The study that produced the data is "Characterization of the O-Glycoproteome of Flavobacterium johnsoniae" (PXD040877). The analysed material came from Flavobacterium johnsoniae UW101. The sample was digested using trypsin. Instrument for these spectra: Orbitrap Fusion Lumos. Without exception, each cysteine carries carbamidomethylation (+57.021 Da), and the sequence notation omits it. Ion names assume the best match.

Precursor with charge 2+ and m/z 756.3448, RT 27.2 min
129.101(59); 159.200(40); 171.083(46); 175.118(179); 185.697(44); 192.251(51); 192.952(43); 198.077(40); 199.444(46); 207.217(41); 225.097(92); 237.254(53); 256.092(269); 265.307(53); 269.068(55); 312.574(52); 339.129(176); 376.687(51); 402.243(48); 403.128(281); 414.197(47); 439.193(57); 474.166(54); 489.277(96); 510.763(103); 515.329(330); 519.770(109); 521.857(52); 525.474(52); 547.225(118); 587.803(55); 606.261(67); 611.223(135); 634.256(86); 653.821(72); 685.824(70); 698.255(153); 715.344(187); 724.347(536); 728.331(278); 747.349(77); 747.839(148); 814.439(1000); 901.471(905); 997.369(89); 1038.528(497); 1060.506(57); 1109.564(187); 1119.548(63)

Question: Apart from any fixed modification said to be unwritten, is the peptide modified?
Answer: Yes: an acetaldehyde adduct on the N-terminus and oxidation on M3.

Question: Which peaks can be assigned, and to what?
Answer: 175.118 y1 +R, 402.243 y3 +VQ, 515.329 y4 +L, 814.439 y7 +PSD, 901.471 y8 +S, 1038.528 y9 +H, 519.770 y9(2+), 1109.564 y10 +A, 685.824 y12(2+) +NM[+15.9949], 256.092 b2 +[+26.0157]-DN, 403.128 b3 +M[+15.9949], 474.166 b4 +A, 611.223 b5 +H, 698.255 b6 +S, 997.369 b9 +PSD, 510.763 y9-18(2+), 339.129 b3-64, 547.225 b5-64, 634.256 b6-64, 724.347 prec-64(2+), 747.349 prec-18(2+), 747.839 prec-17(2+), 225.097 int HS

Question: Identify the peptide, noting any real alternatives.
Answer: [+26.0157]-DNM[+15.9949]AHSPSDLVQR
Certainty: probable, 85%
Other candidates: something unlisted (outside chance, 15%)

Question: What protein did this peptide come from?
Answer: Protein translocase subunit SecA (secA, A5F9W6), residues 280 to 292.

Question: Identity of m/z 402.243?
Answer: Ion y3 is the peak at m/z 402.243: the last 3 residues (VQR), charge 1+.